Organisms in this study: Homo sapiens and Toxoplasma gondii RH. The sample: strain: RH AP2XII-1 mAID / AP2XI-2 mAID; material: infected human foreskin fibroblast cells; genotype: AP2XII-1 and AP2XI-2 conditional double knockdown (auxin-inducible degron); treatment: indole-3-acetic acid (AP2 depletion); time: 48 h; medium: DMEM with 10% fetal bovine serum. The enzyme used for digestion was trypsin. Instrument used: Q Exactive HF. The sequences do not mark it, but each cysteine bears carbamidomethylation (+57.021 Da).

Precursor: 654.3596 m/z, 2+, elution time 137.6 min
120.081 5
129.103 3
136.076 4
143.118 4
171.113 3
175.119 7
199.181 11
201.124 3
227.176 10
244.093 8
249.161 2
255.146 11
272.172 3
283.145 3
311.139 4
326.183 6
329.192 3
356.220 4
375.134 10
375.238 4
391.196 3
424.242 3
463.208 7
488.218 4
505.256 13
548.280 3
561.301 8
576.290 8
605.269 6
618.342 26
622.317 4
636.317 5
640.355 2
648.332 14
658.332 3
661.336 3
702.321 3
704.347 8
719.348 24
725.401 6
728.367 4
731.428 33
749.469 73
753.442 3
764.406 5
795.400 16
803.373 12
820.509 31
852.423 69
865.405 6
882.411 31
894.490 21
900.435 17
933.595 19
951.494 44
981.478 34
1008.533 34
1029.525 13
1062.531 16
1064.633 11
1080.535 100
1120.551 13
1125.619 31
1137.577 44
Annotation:
m/z 175.119: y1
m/z 391.196: y3
m/z 561.301: y5
m/z 648.332: y6
m/z 795.400: y7
m/z 852.423: y8
m/z 951.494: y9
m/z 1080.535: y10
m/z 227.176: b2
m/z 356.220: b3
m/z 1062.531: y10-18
m/z 199.181: a2
m/z 120.081: immonium F
Proposed peptide: LIEVGFSGLSER at M+1
Confidence in the match: 0.90
Formula: C58H95N15O19 | Bond coverage: 8 of 11
Another precursor seems to contribute: NEMLAPPLLPGR/2 at m/z 654.36, with b2 244.093, y3 329.192, b3 375.134, b4 488.218, y7 749.469, y8 820.509, y9 933.595, y10 1064.633